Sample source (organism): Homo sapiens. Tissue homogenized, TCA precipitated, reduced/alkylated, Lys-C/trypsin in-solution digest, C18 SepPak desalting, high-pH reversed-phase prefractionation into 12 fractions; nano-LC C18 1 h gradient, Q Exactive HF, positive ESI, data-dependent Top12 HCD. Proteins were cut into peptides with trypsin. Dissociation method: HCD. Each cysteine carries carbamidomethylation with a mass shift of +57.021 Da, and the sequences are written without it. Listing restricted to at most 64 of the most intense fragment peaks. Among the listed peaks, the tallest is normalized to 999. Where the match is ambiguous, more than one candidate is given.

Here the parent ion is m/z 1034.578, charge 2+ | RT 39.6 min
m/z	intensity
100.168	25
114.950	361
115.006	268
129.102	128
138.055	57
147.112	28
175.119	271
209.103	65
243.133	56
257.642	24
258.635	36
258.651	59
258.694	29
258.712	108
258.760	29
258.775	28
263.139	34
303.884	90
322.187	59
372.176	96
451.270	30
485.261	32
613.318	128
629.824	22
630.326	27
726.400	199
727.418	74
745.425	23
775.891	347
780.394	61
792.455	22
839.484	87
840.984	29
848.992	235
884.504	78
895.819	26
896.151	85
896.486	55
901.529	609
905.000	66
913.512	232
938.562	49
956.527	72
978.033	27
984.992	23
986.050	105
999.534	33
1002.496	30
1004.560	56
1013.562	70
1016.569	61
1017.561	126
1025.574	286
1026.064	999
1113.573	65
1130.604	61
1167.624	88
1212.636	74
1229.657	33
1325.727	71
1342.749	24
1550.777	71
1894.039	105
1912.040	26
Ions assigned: 175.119 [y1]; 901.529 [y7]; 1016.569 [y8]; 1130.604 [y9]; 1229.657 [y10]; 1342.749 [y11]; 792.455 [y13^2]; 848.992 [y14^2]; 913.512 [y15^2]; 978.033 [y16^2]; 243.133 [b2]; 372.176 [b3]; 485.261 [b4]; 613.318 [b5]; 726.400 [b6]; 839.484 [b7]; 938.562 [b8]; 1167.624 [b10]; 1894.039 [b16]; 884.504 [y7-NH3]; 999.534 [y8-NH3]; 1113.573 [y9-NH3]; 1212.636 [y10-NH3]; 1325.727 [y11-NH3]; 905.000 [y15-NH3^2]; 1025.574 [precursor-H2O^2]; 1026.064 [precursor-NH3^2]
Peptide: IEELQLIVNDKSQNLRR, very strong
PTMs: none
Molecular formula: C88H154N28O29
Calculated monoisotopic mass: 2067.1437 Da
Matched intensity: 59%
Backbone bonds with an ion: 11 of 16
Species: Homo sapiens
Residues whose order the peaks leave open: K11-R16